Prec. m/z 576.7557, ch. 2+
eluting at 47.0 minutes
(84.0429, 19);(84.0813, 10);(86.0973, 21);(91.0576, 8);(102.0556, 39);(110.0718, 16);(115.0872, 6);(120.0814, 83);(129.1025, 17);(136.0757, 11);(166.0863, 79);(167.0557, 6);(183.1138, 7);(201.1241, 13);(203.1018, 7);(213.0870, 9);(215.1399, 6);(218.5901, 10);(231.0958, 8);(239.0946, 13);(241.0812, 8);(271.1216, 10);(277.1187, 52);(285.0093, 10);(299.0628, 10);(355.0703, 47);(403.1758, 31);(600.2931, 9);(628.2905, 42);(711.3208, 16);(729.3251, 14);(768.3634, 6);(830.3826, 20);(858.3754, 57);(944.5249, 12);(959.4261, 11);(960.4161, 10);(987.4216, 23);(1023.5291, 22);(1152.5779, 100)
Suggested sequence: MRDPQTEEF
Assignment confidence: very strong, 99%
Chemical formula: C48H73N13O18S | Theoretical neutral mass: 1151.4917 Da | Mass error: +4.4 ppm | Matched intensity: 59% | Cleavages seen: 5 of 8 | Protein match: 17S U2 SnRNP complex component HTATSF1 (HTATSF1, O43719) | Location: 160-168 | Protein's organism: Homo sapiens
Annotation: Imm-F 120.08, y1 166.09, b7 858.38, y2-H2O 277.12, b5 628.29, Imm-E 102.06, b3 403.18, b8 987.42, a7 830.38, Imm-E-H2O 84.04, b6-H2O 711.32, b6 729.33, a8 959.43, b2-NH3 271.12, a5 600.29, int(DP) 213.09, int(TE) 231.10, int(TE-CO) 203.10

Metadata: The material is from Homo sapiens. Sample conditions: extract: MHC class I immunoprecipitated peptides. Was there a digestion step? No, the peptides were measured without protease treatment. Instrument | orbitrap.